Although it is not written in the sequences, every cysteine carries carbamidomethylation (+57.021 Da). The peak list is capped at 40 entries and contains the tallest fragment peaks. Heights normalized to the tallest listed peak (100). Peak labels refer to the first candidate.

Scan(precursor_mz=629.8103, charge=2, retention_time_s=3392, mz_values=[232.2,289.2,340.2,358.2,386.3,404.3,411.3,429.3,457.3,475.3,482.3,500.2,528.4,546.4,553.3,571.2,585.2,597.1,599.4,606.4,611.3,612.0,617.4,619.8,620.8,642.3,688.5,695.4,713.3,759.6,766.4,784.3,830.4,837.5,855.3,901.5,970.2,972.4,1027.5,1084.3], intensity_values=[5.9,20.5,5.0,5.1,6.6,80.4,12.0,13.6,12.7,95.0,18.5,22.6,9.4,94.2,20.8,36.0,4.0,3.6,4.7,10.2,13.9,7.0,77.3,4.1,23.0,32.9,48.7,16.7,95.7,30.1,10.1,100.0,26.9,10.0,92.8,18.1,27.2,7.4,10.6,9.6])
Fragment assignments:
y2 +GR 232.2
y3 +G 289.2
y4 +D 404.3
y5 +A 475.3
y6 +A 546.4
y7 +A 617.4
y8 +A 688.5
y9 +A 759.6
y10 +A 830.4
y11 +A 901.5
y12 +A 972.4
b5 358.2
b6 +A 429.3
b7 +A 500.2
b8 +A 571.2
b9 +A 642.3
b10 +A 713.3
b11 +A 784.3
b12 +A 855.3
b13 +D 970.2
b14 +G 1027.5
b15 +G 1084.3
y4-18 386.3
y5-18 457.3
y7-18 599.4
b5-18 340.2
b6-18 411.3
b7-18 482.3
b8-18 553.3
b10-18 695.4
b11-18 766.4
b12-18 837.5
precursor-18^2 620.8
Best candidate: SGAAAAAAAAAADGGR
Posterior probability: 0.99
PTMs: none
Chemical formula: C49H83N19O20
Calculated mass: 1257.6062 Da
Precursor error: -0.1 ppm
Species: Trichonephila clavipes
Observed mass: 1257.606 Da

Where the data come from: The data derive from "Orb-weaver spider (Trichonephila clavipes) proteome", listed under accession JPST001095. Material from Trichonephila clavipes was analysed. The digesting enzyme was trypsin. Analysis was carried out on LTQ Orbitrap. Fragments were measured at unit resolution, so match them within 0.5 m/z.